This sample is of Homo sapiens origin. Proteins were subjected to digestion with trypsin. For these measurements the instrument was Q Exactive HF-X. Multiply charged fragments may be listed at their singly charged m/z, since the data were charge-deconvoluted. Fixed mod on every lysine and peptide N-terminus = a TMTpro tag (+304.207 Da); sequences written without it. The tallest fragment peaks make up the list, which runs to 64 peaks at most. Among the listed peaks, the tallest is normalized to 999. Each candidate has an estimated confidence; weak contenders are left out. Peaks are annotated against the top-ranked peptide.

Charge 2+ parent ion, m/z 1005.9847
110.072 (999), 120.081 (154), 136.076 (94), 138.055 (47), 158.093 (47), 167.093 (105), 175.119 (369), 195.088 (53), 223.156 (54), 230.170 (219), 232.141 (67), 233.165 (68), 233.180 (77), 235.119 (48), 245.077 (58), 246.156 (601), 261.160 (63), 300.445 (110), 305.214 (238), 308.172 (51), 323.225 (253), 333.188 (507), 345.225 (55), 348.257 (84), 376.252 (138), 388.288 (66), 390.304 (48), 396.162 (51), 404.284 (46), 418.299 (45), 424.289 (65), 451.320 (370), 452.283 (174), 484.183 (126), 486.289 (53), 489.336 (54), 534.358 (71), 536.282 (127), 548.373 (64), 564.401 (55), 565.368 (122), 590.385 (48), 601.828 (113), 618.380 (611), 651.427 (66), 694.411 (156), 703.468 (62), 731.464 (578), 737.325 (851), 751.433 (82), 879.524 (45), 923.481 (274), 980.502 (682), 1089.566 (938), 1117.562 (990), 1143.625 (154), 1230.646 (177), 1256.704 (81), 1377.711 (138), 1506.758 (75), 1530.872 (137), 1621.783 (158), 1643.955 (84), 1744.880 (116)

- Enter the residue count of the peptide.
  Number of residues: 15.

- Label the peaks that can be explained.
  immonium H at 110.072, immonium F at 120.081, tag ion at 305.214, int. GHL at 308.172, a(1)+ at 424.289, b(1)+ at 452.283, b(2)+ at 565.368, b(3)+ at 694.411, b(4)+ at 751.433, b(6)+ at 923.481, b(7)+ at 980.502, a(8)+ at 1089.566, b(8)+ at 1117.562, b(9)+ at 1230.646, b(10)+ at 1377.711, b(11)+ at 1506.758, b(12)+ at 1621.783

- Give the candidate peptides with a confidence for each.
  FIEGGDGHLFEDEEI - almost certain

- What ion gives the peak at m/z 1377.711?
  m/z 1377.711 is identified as b(10)+, representing the first 10 residues (FIEGGDGHLF), charge 1+.